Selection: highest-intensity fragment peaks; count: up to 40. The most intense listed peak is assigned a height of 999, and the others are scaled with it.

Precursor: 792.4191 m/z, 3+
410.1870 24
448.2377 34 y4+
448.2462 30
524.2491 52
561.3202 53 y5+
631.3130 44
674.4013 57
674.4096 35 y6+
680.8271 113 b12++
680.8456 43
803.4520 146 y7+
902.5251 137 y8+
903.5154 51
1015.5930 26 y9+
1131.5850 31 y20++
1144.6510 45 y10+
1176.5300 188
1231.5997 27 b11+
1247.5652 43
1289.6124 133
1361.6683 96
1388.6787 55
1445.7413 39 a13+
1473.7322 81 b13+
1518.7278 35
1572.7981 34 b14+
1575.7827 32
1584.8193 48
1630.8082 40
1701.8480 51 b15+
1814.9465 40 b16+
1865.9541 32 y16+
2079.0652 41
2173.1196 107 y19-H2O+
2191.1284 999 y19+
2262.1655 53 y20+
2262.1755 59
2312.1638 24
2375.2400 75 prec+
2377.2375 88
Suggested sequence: IAPDLNHNQLDEIVELIAETK
Confidence: almost certain
Other contenders: none close
Calculated mass: 2374.2380 Da
Error: -1.1 ppm
Explained intensity: 65%
Bonds covered: 10 of 20
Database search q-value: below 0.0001
Taxon: Chryseobacterium nematophagum

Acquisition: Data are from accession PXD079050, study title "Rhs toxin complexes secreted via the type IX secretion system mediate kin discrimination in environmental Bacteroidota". The sample comes from Chryseobacterium nematophagum. Experimental condition: material: culture supernatant (secreted proteins); time: overnight culture; extract: TCA precipitation. Enzyme used for proteolysis: trypsin. Recorded on timsTOF HT.